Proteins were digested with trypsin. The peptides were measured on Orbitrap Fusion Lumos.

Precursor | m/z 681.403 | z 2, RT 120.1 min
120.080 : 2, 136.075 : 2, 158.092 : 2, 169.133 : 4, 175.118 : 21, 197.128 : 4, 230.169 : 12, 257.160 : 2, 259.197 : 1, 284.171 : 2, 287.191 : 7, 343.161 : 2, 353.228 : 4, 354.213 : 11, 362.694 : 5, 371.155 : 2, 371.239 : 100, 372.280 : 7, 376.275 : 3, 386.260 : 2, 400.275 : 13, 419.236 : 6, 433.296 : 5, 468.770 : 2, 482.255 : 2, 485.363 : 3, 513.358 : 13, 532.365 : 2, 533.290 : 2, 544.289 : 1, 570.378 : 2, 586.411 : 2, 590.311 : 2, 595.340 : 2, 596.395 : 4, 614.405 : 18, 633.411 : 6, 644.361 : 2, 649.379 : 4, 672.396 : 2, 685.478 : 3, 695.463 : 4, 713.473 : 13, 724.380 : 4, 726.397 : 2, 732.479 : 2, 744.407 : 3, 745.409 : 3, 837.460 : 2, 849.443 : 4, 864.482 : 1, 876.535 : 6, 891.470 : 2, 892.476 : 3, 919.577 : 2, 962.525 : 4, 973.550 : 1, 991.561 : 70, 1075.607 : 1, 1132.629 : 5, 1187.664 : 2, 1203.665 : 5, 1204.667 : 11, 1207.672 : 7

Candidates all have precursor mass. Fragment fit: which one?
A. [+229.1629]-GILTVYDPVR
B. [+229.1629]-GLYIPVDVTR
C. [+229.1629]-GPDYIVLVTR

Selected: A, [+229.1629]-GILTVYDPVR.

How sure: 99%
Ions assigned:
y3: 371.239
b7: 991.561
y1: 175.118
b4: 614.405
b5: 713.473
b3: 513.358
b2: 400.275
cleaved tag: 230.169
y3-NH3: 354.213
a2: 372.280
b1: 287.191
b6: 876.535
internal-PV-CO: 169.133
y3-H2O: 353.228
y8: 962.525
y7: 849.443
b4-H2O: 596.395
b5-H2O: 695.463
internal-PV: 197.128
a3: 485.363
a5: 685.478
imm(Y): 136.075
y2-NH3: 257.160
parent-H2O(2+): 672.396
y1-NH3: 158.092
a4: 586.411
y9: 1075.607
a1: 259.197
b7-H2O: 973.550